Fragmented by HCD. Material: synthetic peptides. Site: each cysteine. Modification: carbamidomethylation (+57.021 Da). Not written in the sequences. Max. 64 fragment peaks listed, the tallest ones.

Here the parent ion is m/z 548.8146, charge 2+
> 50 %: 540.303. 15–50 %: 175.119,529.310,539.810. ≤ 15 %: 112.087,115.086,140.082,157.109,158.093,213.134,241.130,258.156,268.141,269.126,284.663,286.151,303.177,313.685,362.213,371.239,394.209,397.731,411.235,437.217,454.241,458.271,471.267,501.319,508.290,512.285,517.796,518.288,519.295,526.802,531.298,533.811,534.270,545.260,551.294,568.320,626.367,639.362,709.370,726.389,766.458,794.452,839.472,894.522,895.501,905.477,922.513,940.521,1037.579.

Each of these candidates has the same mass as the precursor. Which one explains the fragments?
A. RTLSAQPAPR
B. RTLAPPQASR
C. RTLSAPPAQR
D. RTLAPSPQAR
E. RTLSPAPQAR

Option C. b and y ions that find a matching peak: 12 for A, 7 for B, 19 for C, 11 for D and 13 for E.

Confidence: very high, 99%
Fragment assignments:
175.119,y1
303.177,y2
471.267,y4
568.320,y5
284.663,y5^2+
639.362,y6
726.389,y7
839.472,y8
940.521,y9
258.156,b2
371.239,b3
458.271,b4
529.310,b5
626.367,b6
313.685,b6^2+
362.213,b7^2+
794.452,b8
397.731,b8^2+
922.513,b9
157.109,y1-18
158.093,y1-17
286.151,y2-17
454.241,y4-17
551.294,y5-17
709.370,y7-17
411.235,y8-18^2+
241.130,b2-17
512.285,b5-17
905.477,b9-17
766.458,a8
539.810,parent-18^2+
540.303,parent-17^2+
394.209,int. PPAQ
112.087,immonium R-17